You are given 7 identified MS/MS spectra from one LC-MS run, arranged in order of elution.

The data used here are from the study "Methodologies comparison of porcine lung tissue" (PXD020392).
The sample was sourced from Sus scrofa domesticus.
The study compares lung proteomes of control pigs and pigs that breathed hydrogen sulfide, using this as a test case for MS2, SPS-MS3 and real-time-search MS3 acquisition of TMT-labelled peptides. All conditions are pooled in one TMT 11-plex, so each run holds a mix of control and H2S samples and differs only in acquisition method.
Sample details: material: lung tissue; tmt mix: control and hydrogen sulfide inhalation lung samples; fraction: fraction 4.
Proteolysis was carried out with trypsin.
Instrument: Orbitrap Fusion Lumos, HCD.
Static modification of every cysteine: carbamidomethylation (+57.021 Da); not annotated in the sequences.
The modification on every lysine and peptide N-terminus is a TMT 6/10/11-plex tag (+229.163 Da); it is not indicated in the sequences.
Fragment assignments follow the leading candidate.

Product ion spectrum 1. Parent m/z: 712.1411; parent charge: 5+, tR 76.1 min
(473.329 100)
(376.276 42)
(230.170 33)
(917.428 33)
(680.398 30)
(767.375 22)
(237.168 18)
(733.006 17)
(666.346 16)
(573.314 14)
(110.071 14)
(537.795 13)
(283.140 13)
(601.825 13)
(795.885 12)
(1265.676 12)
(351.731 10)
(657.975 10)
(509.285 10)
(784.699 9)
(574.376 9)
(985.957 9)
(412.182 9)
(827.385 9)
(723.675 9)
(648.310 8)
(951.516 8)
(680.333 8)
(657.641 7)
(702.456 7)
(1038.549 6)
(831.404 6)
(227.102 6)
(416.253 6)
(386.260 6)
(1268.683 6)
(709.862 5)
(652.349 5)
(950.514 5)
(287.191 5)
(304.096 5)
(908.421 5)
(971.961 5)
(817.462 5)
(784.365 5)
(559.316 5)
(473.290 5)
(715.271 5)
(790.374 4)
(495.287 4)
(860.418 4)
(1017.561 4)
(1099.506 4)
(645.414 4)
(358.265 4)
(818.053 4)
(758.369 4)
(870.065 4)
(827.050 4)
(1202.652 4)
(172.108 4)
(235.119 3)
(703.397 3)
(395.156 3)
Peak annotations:
- 376.276: y1 +K
- 473.329: y2 +P
- 237.168: y2^2
- 574.376: y3 +T
- 645.414: y4 +A
- 817.462: y6 +GD
- 702.456: b2 +KD
- 351.731: b2^2
- 416.253: b3^2 +E
- 1017.561: b5 +GE
- 509.285: b5^2
- 537.795: b6^2 +G
- 573.314: b7^2 +A
- 1202.652: b8 +G
- 601.825: b8^2
- 666.346: b9^2 +E
- 709.862: b10^2 +S
- 767.375: b11^2 +D
- 795.885: b12^2 +G
- 831.404: b13^2 +A
- 917.428: b15^2 +GD
- 985.957: b16^2 +H
- 657.641: b16^3
- 733.006: b18^3 +PE
- 784.365: b20^3 +PG
- 827.050: b21^3 +Q
- 870.065: b22^3 +E
- 358.265: y1-H2O
- 758.369: b11-H2O^2
- 908.421: b15-H2O^2
- 227.102: internal-PE
- 235.119: internal-HP
- 283.140: internal-PGQ
- 304.096: internal-MGD
- 412.182: internal-EPGQ
- 110.071: imm(H)
- 230.170: cleaved tag
- 657.975: b16^3+i
- 784.699: b20^3+i
- 827.385: b21^3+i
Peptide candidates:
1) KDEGEGAGESDGAGDHPEPGQEMGDATPK selected as M+1 [secure, 99%]

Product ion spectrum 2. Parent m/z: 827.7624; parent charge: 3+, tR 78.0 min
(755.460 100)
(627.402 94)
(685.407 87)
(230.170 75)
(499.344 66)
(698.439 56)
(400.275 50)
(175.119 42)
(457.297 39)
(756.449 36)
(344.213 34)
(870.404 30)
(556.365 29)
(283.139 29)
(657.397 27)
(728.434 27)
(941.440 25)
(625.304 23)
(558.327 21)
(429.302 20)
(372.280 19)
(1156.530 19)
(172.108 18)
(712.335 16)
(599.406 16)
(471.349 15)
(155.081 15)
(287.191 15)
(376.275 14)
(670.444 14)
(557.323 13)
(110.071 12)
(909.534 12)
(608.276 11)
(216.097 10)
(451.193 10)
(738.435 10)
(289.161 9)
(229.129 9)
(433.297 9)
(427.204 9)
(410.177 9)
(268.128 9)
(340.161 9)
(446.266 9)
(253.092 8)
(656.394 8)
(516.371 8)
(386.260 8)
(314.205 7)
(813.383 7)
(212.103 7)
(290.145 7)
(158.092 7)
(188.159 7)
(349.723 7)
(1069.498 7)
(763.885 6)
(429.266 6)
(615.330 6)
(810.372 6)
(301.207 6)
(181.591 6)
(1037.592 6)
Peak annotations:
- 175.119: y1 +R
- 290.145: y2 +D
- 427.204: y3 +H
- 625.304: y5 +PT
- 712.335: y6 +S
- 813.383: y7 +T
- 870.404: y8 +G
- 941.440: y9 +A
- 1069.498: y10 +Q
- 1156.530: y11 +S
- 287.191: b1 +G
- 400.275: b2 +L
- 499.344: b3 +V
- 627.402: b4 +Q
- 698.439: b5 +A
- 755.460: b6 +G
- 909.534: b8 +PG
- 1037.592: b9 +Q
- 158.092: y1-NH3
- 410.177: y3-NH3
- 608.276: y5-NH3
- 738.435: b6-NH3
- 372.280: a2
- 471.349: a3
- 599.406: a4
- 670.444: a5
- 155.081: internal-GP
- 212.103: internal-GPG
- 216.097: internal-QS
- 253.092: internal-HD
- 283.139: internal-PGQ
- 340.161: internal-GPGQ
- 451.193: internal-PTHD
- 110.071: imm(H)
- 230.170: cleaved tag
Peptide candidates:
1) GLVQAGPGQSSLSQAGTSPTHDR selected as M+1 [secure, 99%]
Organism: Sus scrofa

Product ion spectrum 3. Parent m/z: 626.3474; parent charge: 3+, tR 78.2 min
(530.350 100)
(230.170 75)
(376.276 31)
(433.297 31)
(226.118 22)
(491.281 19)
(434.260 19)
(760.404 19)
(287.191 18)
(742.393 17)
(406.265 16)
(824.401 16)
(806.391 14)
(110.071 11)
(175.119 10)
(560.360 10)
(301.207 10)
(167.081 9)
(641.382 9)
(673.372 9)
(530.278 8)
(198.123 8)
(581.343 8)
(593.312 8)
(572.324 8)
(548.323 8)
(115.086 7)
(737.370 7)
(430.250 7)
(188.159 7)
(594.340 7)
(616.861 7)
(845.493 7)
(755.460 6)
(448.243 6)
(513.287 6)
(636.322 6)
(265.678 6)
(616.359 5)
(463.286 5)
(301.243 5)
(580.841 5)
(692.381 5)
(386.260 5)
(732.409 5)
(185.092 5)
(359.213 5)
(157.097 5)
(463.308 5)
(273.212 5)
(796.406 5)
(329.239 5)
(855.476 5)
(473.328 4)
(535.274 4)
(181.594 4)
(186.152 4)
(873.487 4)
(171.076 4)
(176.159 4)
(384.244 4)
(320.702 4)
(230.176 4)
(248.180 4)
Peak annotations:
- 376.276: y1 +K
- 433.297: y2 +G
- 530.350: y3 +P
- 265.678: y3^2
- 755.460: y5 +PQ
- 301.207: b1 +A
- 448.243: b2 +M[Oxidation]
- 535.274: b3 +S
- 636.322: b4 +T
- 737.370: b5 +T
- 824.401: b6 +S
- 641.382: y4-NH3
- 384.244: b2-CH4SO
- 572.324: b4-CH4SO
- 673.372: b5-CH4SO
- 760.404: b6-CH4SO
- 806.391: b6-H2O
- 873.487: b7-CH4SO
- 273.212: a1
- 796.406: a6
- 230.170: cleaved tag
Peptide candidates:
1) AM[Oxidation]STTSIPSPQPGK selected as M+1 [secure, 99%]

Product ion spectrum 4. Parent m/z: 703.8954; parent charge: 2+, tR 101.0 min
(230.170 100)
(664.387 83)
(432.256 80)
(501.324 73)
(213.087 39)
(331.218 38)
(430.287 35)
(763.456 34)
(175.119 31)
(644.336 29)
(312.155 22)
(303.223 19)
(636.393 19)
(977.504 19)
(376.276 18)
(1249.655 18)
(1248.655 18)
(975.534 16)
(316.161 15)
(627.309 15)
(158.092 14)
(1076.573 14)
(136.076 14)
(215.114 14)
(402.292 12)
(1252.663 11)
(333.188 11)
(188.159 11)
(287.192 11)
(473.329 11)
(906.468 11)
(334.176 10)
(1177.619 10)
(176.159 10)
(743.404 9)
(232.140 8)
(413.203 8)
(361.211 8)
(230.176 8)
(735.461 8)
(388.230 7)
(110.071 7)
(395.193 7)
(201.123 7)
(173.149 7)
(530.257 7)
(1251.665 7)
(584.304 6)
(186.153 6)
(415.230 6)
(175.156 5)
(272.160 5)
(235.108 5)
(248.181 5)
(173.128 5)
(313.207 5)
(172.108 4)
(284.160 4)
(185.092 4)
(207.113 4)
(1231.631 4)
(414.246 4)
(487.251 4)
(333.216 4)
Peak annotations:
- 175.119: y1 +R
- 232.140: y2 +G
- 333.188: y3 +T
- 432.256: y4 +V
- 644.336: y6 +PD
- 743.404: y7 +V
- 906.468: y8 +Y
- 977.504: y9 +A
- 1076.573: y10 +V
- 331.218: b1 +T
- 430.287: b2 +V
- 501.324: b3 +A
- 664.387: b4 +Y
- 763.456: b5 +V
- 975.534: b7 +PD
- 158.092: y1-NH3
- 215.114: y2-NH3
- 316.161: y3-NH3
- 414.246: y4-H2O
- 415.230: y4-NH3
- 530.257: y5-NH3
- 627.309: y6-NH3
- 303.223: a1
- 402.292: a2
- 473.329: a3
- 636.393: a4
- 735.461: a5
- 173.128: internal-VT-CO
- 185.092: internal-PD-CO
- 201.123: internal-VT
- 207.113: internal-AY-CO
- 213.087: internal-PD
- 235.108: internal-AY
- 312.155: internal-VPD
- 334.176: internal-VAY
- 413.203: internal-PDVT
- 136.076: imm(Y)
- 230.170: cleaved tag
Peptide candidates:
1) TVAYVPDVTGR [secure, 99%]
Precursor error: -0.4 ppm | Organism: Sus scrofa

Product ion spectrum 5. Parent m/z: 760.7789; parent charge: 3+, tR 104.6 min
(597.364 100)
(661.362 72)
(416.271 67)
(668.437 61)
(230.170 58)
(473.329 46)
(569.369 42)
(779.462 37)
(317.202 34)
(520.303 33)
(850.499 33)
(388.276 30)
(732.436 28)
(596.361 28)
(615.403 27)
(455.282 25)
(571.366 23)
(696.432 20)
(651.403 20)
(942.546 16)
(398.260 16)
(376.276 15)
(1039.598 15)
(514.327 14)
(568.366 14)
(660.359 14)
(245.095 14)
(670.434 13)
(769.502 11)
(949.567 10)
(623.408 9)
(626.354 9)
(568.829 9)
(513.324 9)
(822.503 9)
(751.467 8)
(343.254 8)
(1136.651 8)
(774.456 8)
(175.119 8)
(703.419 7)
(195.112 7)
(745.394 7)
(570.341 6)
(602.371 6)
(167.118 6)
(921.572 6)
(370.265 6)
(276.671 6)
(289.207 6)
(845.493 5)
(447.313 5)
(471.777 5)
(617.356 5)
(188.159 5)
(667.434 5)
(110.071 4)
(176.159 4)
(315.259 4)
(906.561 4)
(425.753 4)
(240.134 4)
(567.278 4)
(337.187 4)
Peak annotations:
- 376.276: y1 +K
- 473.329: y2 +P
- 602.371: y3 +E
- 703.419: y4 +T
- 774.456: y5 +A
- 845.493: y6 +A
- 942.546: y7 +P
- 471.777: y7^2
- 1039.598: y8 +P
- 520.303: y8^2
- 1136.651: y9 +P
- 568.829: y9^2
- 617.356: y10^2 +P
- 398.260: b2 +PA
- 455.282: b3 +G
- 651.403: b5 +PV
- 779.462: b6 +Q
- 850.499: b7 +A
- 949.567: b8 +V
- 370.265: a2
- 623.408: a5
- 751.467: a6
- 822.503: a7
- 921.572: a8
- 240.134: internal-PAA
- 337.187: internal-PPAA
- 567.278: internal-PPAATE
- 230.170: cleaved tag
Peptide candidates:
1) PAGPVQAVPPPPPAATEPK selected as M+1 [secure, 99%]

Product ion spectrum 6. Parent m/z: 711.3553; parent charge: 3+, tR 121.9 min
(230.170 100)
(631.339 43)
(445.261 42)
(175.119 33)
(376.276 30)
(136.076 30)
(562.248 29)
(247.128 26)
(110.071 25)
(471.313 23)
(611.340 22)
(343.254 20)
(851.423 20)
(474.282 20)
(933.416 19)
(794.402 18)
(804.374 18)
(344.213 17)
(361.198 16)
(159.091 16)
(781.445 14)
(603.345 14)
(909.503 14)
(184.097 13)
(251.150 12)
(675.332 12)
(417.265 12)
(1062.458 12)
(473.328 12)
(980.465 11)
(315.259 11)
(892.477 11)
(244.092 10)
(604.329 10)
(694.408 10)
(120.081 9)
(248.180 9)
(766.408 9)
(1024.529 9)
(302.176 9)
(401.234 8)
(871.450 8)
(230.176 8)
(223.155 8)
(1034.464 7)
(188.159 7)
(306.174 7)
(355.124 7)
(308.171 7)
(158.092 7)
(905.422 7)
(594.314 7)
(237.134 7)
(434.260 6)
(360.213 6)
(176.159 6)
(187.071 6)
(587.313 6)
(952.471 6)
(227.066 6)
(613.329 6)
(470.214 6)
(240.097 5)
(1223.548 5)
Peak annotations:
- 175.119: y1 +R
- 361.198: y2 +W
- 474.282: y3 +L
- 611.340: y4 +H
- 306.174: y4^2
- 781.445: y6 +AV
- 909.503: y7 +Q
- 1024.529: y8 +D
- 344.213: b1 +N
- 445.261: b2 +T
- 631.339: b3 +W
- 794.402: b4 +Y
- 851.423: b5 +G
- 980.465: b6 +E
- 1223.548: b8 +QD
- 158.092: y1-NH3
- 594.314: y4-NH3
- 892.477: y7-NH3
- 613.329: b3-H2O
- 417.265: a2
- 603.345: a3
- 766.408: a4
- 952.471: a6
- 187.071: internal-GE
- 223.155: internal-HL-CO
- 237.134: internal-VH
- 244.092: internal-QD
- 251.150: internal-HL
- 308.171: internal-AVH
- 110.071: imm(H)
- 136.076: imm(Y)
- 159.091: imm(W)
- 230.170: cleaved tag
Peptide candidates:
1) NTWYGEQDQAVHLWR [secure, 99%]
Precursor error: +0.1 ppm

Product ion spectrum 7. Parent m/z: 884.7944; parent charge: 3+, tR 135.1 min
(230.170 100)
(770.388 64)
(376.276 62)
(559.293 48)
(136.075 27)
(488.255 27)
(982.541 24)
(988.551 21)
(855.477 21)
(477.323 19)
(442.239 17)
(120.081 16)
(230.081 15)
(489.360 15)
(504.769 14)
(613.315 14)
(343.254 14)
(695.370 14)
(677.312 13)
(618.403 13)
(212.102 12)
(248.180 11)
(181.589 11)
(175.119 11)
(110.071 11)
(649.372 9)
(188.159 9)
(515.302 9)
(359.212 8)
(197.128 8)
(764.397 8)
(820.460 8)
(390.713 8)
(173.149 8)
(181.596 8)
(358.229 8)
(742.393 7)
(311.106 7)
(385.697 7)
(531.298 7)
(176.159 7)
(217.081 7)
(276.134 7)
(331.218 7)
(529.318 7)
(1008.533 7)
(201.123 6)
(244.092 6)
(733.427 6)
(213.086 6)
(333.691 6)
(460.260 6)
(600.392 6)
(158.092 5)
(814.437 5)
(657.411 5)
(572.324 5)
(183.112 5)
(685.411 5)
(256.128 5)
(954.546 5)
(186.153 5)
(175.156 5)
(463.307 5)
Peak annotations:
- 376.276: y1 +K
- 489.360: y2 +I
- 618.403: y3 +E
- 733.427: y4 +D
- 820.460: y5 +S
- 988.551: y7 +PA
- 359.212: b1 +E
- 488.255: b2 +E
- 559.293: b3 +A
- 770.388: b5 +PN
- 982.541: b7 +LV
- 600.392: y3-H2O
- 331.218: a1
- 460.260: a2
- 531.298: a3
- 742.393: a5
- 954.546: a7
- 256.128: internal-PAS
- 136.075: imm(Y)
- 230.170: cleaved tag
Peptide candidates:
1) EEAPNLVYM[Oxidation]VTGNPASDEIK selected as M+1 [secure, 98%]